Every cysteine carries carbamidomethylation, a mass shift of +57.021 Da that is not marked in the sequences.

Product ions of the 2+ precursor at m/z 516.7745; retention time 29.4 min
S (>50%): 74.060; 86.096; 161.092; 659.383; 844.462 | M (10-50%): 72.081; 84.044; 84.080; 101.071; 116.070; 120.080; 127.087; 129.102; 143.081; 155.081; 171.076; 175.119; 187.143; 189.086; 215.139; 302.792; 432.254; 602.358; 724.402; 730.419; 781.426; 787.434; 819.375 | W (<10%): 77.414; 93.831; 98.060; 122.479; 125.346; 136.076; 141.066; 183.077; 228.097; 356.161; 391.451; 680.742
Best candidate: TSGGAGGLGSLR
Certainty: very strong
PTMs: none; Precursor mass error: -1.5 ppm; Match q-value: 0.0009; Organism: Homo sapiens; Neutral mass: 1031.534 Da; Residues whose order the peaks leave open: T1-S2, G7-L8, G9-L11
Assigned peaks: 74.06: a1, 86.10: Imm-L/I, 161.09: a2, 171.08: b2-H2O, 175.12: y1, 189.09: b2, 228.10: b3-H2O, 432.25: y4, 602.36: y6, 659.38: y7, 730.42: y8, 787.43: y9, 844.46: y10

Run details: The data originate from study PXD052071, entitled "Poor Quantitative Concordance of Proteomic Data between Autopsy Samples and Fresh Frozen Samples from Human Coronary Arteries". The sample was obtained from Homo sapiens. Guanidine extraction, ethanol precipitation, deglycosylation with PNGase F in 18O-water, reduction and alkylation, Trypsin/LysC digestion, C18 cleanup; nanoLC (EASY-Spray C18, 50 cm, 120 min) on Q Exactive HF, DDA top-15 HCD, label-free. The sample: material: left anterior descending coronary artery, proximal segment. Digestion: trypsin. Fragment spectra were generated by HCD and measured on Q Exactive HF.